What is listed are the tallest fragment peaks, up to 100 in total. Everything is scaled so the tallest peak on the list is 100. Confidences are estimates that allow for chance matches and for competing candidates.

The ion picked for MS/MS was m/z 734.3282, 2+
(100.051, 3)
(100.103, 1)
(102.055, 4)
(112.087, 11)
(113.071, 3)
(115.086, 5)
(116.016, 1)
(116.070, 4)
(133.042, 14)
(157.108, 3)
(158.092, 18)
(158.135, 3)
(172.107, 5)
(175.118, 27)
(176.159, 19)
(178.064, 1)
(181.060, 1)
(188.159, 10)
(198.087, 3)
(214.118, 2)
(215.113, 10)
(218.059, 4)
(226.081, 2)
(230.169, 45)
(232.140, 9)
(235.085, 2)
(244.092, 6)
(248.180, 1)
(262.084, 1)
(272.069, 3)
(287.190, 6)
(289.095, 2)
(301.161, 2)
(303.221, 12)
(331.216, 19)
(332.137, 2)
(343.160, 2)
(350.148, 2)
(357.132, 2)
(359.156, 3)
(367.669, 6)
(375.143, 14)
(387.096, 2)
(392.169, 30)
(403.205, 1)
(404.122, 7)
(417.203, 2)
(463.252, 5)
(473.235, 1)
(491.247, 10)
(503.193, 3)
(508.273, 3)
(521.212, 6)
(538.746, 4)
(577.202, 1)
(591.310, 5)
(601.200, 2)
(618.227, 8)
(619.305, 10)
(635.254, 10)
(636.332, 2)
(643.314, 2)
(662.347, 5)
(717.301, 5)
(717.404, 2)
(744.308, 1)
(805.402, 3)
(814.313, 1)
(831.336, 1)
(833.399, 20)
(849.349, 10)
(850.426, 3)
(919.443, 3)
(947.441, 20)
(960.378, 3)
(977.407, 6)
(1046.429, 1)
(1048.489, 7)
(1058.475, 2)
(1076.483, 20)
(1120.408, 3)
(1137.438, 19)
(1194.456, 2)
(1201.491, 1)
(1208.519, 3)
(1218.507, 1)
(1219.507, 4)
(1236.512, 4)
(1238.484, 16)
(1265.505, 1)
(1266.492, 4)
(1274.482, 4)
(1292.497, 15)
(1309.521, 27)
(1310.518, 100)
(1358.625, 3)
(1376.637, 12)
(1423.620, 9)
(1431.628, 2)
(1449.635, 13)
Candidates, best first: {"[TMT6plex]-TC[Carbamidomethyl]QDVNEC[Carbamidomethyl]GR": 0.99}
Modified residues: a TMT 6/10/11-plex tag on the N-terminus, carbamidomethylation on C2 and carbamidomethylation on C8; Calculated mass: 1466.6445 Da; Explained intensity: 57%; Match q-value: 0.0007; Source protein: EGF-like domain-containing protein (NEMVEDRAFT_v1g67572, A7RGE3); Precursor neutral mass: 1466.642 Da; Order taken from the database: none
Identified fragments: 102.055 is imm(E) | 112.087 is imm(R-NH3) | 133.042 is imm(C(cam)) | 157.108 is y1-H2O+ | 158.092 is y1-NH3+ | 175.118 is y1+ | 214.118 is int(VN) | 215.113 is y2-NH3+ | 218.059 is int(C[Carbamidomethyl]G) | 230.169 is cleaved tag | 232.140 is y2+ | 244.092 is int(QD) | 289.095 is int(C[Carbamidomethyl]Q) | 303.221 is a1+ | 331.216 is b1+ | 343.160 is int(QDV) | 359.156 is y6-NH3++ | 367.669 is y6++ | 375.143 is y3-NH3+ | 392.169 is y3+ | 404.122 is int(C[Carbamidomethyl]QD) | 463.252 is a2+ | 473.235 is b2-H2O+ | 491.247 is b2+ | 503.193 is int(C[Carbamidomethyl]QDV) | 521.212 is y4+ | 591.310 is a3+ | 618.227 is y5-NH3+ | 619.305 is b3+ | 635.254 is y5+ | 717.301 is b4-NH3+ | 805.402 is a5+ | 831.336 is y7-H2O+ | 833.399 is b5+ | 849.349 is y7+ | 919.443 is a6+ | 947.441 is b6+ | 960.378 is y8-NH3+ | 977.407 is y8+ | 1048.489 is a7+ | 1058.475 is b7-H2O+ | 1076.483 is b7+ | 1120.408 is y9-NH3+ | 1137.438 is y9+ | 1208.519 is a8+ | 1218.507 is b8-H2O+ | 1236.512 is b8+

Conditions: The specimen is from Nematostella vectensis. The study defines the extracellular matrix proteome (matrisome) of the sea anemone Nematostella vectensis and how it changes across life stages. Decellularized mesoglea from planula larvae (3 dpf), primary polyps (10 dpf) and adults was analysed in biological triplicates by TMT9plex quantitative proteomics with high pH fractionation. Sample conditions: material: decellularized mesoglea (extracellular matrix). The peptides result from digestion with trypsin. Note that the instrument was Q Exactive.